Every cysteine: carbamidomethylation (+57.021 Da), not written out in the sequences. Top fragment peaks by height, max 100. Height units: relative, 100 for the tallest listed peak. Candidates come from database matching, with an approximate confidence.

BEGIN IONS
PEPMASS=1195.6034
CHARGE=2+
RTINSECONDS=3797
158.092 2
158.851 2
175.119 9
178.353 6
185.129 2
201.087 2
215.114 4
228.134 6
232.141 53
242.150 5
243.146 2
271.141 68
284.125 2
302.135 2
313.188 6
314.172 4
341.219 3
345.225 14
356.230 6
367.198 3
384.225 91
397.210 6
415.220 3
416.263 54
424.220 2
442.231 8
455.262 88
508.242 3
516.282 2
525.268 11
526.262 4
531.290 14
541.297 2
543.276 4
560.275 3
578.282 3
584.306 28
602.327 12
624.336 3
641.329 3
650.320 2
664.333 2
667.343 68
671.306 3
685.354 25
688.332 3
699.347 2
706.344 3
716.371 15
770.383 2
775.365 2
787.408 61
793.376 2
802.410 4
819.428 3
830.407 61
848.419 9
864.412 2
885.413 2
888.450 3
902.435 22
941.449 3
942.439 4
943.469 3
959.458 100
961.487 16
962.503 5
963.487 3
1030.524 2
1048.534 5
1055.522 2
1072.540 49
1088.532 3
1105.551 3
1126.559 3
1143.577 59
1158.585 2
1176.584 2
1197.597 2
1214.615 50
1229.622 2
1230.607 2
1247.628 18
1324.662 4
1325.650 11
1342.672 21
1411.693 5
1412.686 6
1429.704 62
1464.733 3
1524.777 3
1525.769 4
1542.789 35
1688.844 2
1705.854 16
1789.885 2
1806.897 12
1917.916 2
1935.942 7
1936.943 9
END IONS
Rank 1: [+43.0058]-VQLAETYLSQAALGDANADAIGR
Confidence in the match: 90%
Other contenders: none found
Elemental formula: C101H164N30O37 | Calculated mass: 2389.1874 Da | Mass error: +2.0 ppm | Matched intensity: 90% | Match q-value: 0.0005 | Observed mass: 2389.192 Da | Stretches of unproven order: V1-Q2
Fragment assignments: 175.119 -> y1 | 232.141 -> y2 | 345.225 -> y3 | 416.263 -> y4 | 531.290 -> y5 | 602.327 -> y6 | 716.371 -> y7 | 787.408 -> y8 | 902.435 -> y9 | 959.458 -> y10 | 1072.540 -> y11 | 1143.577 -> y12 | 1214.615 -> y13 | 1342.672 -> y14 | 1429.704 -> y15 | 1542.789 -> y16 | 1705.854 -> y17 | 1806.897 -> y18 | 1935.942 -> y19 | 271.141 -> b2 | 384.225 -> b3 | 455.262 -> b4 | 584.306 -> b5 | 685.354 -> b6 | 848.419 -> b7 | 1048.534 -> b9 | 1176.584 -> b10 | 1247.628 -> b11 | 158.092 -> y1-NH3 | 215.114 -> y2-NH3 | 699.347 -> y7-NH3 | 770.383 -> y8-NH3 | 885.413 -> y9-NH3 | 941.449 -> y10-H2O | 1055.522 -> y11-NH3 | 1126.559 -> y12-NH3 | 1197.597 -> y13-NH3 | 1324.662 -> y14-H2O | 1325.650 -> y14-NH3 | 1411.693 -> y15-H2O | 1412.686 -> y15-NH3 | 1524.777 -> y16-H2O | 1525.769 -> y16-NH3 | 1789.885 -> y18-NH3 | 367.198 -> b3-NH3 | 667.343 -> b6-H2O | 830.407 -> b7-H2O | 1030.524 -> b9-H2O | 1158.585 -> b10-H2O | 1229.622 -> b11-H2O | 1230.607 -> b11-NH3 | 243.146 -> a2 | 356.230 -> a3 | 185.129 -> internal LA | 201.087 -> internal AE | 242.150 -> internal QL | 284.125 -> internal AET-H2O | 302.135 -> internal AET | 313.188 -> internal QLA | 314.172 -> internal LAE | 415.220 -> internal LAET | 442.231 -> internal QLAE | 1936.943 -> y19 iso1

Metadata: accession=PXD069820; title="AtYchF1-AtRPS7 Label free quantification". Sample source (organism): Arabidopsis thaliana. Experimental condition: material: whole seedlings; time: 11 days old. Protein cleavage by trypsin. Precursors were fragmented using HCD; instrument: Orbitrap Fusion Lumos.